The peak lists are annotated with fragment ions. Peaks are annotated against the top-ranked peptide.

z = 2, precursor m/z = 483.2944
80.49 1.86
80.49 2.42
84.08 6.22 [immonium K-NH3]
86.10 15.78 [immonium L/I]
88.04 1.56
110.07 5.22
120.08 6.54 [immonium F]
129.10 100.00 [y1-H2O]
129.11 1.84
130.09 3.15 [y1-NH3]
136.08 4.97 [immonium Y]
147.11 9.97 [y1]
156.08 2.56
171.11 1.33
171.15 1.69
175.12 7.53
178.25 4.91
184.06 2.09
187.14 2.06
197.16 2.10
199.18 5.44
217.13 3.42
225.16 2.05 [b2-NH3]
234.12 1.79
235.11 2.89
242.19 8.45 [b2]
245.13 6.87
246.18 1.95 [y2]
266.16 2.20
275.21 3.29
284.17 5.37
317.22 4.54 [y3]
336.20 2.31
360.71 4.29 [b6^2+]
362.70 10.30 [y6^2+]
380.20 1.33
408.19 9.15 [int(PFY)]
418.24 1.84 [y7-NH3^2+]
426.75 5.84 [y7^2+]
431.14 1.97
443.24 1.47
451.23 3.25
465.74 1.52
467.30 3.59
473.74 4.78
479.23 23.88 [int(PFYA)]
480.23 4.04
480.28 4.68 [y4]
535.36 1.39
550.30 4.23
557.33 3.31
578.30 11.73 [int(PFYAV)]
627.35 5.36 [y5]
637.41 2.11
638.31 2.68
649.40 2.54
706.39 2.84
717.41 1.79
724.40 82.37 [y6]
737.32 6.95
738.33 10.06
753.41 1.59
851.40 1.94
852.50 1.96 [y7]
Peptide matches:
  IKPFYAVK [99%]
Chemical formula: C49H76N10O10 | Calculated mass: 964.5746 Da | Backbone bonds with an ion: 7 of 7 | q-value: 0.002

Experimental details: The protease used was trypsin. How were the ions fragmented? By HCD.